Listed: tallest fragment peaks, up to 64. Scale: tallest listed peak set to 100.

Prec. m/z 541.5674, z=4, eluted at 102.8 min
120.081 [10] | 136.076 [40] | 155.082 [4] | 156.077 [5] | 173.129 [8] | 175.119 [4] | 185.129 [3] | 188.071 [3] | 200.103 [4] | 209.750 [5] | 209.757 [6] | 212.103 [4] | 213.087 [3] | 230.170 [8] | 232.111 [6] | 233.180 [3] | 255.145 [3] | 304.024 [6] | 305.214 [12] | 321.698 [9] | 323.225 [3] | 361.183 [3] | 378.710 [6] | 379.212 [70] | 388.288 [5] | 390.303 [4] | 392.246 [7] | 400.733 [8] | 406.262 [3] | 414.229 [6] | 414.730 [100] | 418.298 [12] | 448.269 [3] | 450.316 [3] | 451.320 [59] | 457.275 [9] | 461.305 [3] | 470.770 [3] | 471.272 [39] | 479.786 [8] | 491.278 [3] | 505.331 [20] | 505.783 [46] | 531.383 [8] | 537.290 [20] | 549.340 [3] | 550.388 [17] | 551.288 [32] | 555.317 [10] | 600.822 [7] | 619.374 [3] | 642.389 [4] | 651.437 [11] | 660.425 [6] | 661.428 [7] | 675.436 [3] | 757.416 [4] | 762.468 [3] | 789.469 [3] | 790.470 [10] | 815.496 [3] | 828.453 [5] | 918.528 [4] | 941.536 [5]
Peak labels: y_1 +K(tmtpro) 451.32, y_2 +V 550.39, y_3 +T 651.44, b_1 +(tmtpro)-S 392.25, b_2 +L 505.33, b_3 +H 642.39, b_3++ 321.70, b_4 +D 757.42, b_4++ 379.21, b_5 +A 828.45, b_5++ 414.73, b_6 +L 941.54, b_6++ 471.27, b_7++ +C(cam) 551.29, b_8++ +V 600.82, y_4-NH3 762.47, AL internal 185.13, AQ internal 200.10, whole tag 305.21
Shortlist:
1. (tmtpro)-SLHDALC(cam)VLAQTVK(tmtpro) | almost certain
Mass error: +1.2 ppm
Share of listed intensity explained: 56%
Backbone bonds with an ion: 11 of 13
From protein: T-complex protein 1 subunit beta (Cct2, Q5XIM9)
Location: 389-402
Precursor neutral mass: 2162.240 Da
Order taken from the database: L9-Q11

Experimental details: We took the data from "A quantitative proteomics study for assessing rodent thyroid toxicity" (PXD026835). The sample was sourced from Rattus norvegicus. Sample details: strain: Wistar (RjHan:WI), male; material: liver; fraction: 1. The digest was prepared with trypsin. Spectra were recorded on Q Exactive HF using HCD fragmentation.